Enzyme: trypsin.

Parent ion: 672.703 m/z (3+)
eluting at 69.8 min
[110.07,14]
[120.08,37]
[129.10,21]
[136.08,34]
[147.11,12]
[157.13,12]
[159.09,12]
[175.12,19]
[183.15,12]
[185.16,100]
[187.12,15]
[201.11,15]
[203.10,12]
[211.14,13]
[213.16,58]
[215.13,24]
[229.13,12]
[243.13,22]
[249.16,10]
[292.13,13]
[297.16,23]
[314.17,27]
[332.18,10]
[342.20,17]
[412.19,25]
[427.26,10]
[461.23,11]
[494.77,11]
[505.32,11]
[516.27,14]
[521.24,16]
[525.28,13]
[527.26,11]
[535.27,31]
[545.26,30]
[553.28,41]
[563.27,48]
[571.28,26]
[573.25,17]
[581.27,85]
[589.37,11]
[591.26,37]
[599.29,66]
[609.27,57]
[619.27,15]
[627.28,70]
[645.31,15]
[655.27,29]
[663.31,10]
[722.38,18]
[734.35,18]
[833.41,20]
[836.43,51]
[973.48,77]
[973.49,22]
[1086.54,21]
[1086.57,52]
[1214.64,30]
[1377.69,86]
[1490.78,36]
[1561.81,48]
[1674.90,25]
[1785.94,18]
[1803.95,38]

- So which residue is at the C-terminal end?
  Arginine, i.e. R.

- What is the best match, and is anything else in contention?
  VLELAIYQLHNFAESIR (firm)

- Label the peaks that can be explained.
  {"imm H": 110.07, "imm F": 120.08, "imm Y": 136.08, "y1+": 175.12, "b2+": 213.16, "internal ELA": 314.17, "b3+": 342.20, "internal LELA": 427.26, "y9-NH3++": 535.27, "y6+": 722.38, "y7+": 836.43, "y8+": 973.48, "y9+": 1086.57, "y10+": 1214.64, "y11+": 1377.69, "y12+": 1490.78, "y13+": 1561.81, "y14+": 1674.90, "y15-H2O+": 1785.94, "y15+": 1803.95}

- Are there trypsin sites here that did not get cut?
  No.